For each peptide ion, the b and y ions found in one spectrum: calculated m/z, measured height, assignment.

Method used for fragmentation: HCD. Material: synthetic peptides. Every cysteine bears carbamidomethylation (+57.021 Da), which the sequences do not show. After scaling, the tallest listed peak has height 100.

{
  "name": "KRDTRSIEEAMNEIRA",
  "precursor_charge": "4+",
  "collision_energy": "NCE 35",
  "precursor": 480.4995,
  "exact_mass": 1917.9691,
  "m_z": [246.156,285.203,301.666,329.193,329.517,359.240,367.187,372.532,372.709,396.211,400.230,429.251,488.283,493.773,558.294,593.812,602.326,659.333,716.354,733.366,780.875],
  "h": [14,1,1,1,2,37,2,4,1,2,9,5,25,27,98,100,56,16,19,7,1],
  "ion": ["y2","b2","y5(2+)","b5(2+)","b8(3+)","y3","y6(2+)","b9(3+)","b6(2+)","b10(3+)","b3","b7(2+)","y4","b8(2+)","b9(2+)","b10(2+)","y5","b11(2+)","b12(2+)","y6","b13(2+)"]
}

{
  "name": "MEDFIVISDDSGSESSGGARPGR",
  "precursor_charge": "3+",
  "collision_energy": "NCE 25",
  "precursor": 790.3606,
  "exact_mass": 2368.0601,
  "m_z": [261.090,329.193,376.117,523.186,602.787,636.270,660.300,717.814,735.338,761.330,817.872,848.422,867.406,923.948,997.482,1054.996,1119.517],
  "h": [9,1,11,11,7,10,8,10,10,49,66,2,100,31,13,33,7],
  "ion": ["b2","y3","b3","b4","y13(2+)","b5","y14(2+)","y15(2+)","b6","y16(2+)","y17(2+)","b7","y18(2+)","y19(2+)","y20(2+)","y21(2+)","y22(2+)"]
}

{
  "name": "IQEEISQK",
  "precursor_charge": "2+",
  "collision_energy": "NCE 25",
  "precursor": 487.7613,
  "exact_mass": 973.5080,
  "m_z": [147.113,242.150,275.171,362.203,371.193,431.219,475.287,500.235,604.330,613.319,700.351,733.373,828.410,861.431],
  "h": [5,41,2,16,5,16,7,4,13,2,1,100,1,17],
  "ion": ["y1","b2","y2","y3","b3","y7(2+)","y4","b4","y5","b5","b6","y6","b7","y7"]
}

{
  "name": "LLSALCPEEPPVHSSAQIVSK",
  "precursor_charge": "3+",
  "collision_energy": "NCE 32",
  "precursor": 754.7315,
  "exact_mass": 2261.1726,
  "m_z": [147.113,227.175,234.145,314.207,333.213,385.245,446.297,478.762,498.329,574.356,576.822,625.349,645.393,658.359,689.870,732.425,754.391,755.412,802.918,819.457,882.933,939.475,956.516,974.993,1018.510,1055.584,1152.637,1249.690,1378.733,1507.775,1604.828],
  "h": [10,41,30,16,19,26,5,5,7,3,4,100,3,3,5,5,19,29,93,18,25,7,17,3,9,3,14,60,4,3,11],
  "ion": ["y1","b2","y2","b3","y3","b4","y4","y9(2+)","b5","y5","y11(2+)","y12(2+)","y6","b6","y13(2+)","y7","y14(2+)","b7","y15(2+)","y8","y16(2+)","y17(2+)","y9","y18(2+)","y19(2+)","y10","y11","y12","y13","y14","y15"]
}

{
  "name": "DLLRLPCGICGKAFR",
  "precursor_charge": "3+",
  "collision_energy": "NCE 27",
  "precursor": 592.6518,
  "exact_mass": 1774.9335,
  "m_z": [175.119,229.118,289.674,306.197,322.187,342.202,369.689,393.224,426.231,434.739,454.742,463.250,498.303,519.792,521.319,578.341,583.284,599.807,611.388,639.826,717.876,727.884,738.372,774.419,801.418,851.456,868.471,908.477,925.492,1038.576],
  "h": [21,38,5,5,6,7,49,18,8,7,14,28,17,8,8,53,33,5,33,11,23,5,100,50,5,8,6,14,54,20],
  "ion": ["y1","b2","y5(2+)","b5(2+)","y2","b3","y6(2+)","y3","y7(2+)","b7(2+)","y8(2+)","b8(2+)","b4","b9(2+)","y4","y5","y10(2+)","b10(2+)","b5","y11(2+)","y12(2+)","b13(2+)","y6","y13(2+)","b14(2+)","y7","b7","y8","b8","b9"]
}

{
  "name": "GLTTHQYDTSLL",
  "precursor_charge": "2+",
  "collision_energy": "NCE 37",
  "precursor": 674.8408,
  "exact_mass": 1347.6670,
  "m_z": [132.102,171.113,245.186,272.160,458.712,509.235,510.267,638.326,801.389,916.416,1017.464,1104.496,1217.580],
  "h": [46,21,51,8,4,4,50,100,52,73,19,31,3],
  "ion": ["y1","b2","y2","b3","b8(2+)","b9(2+)","b5","b6","b7","b8","b9","b10","b11"]
}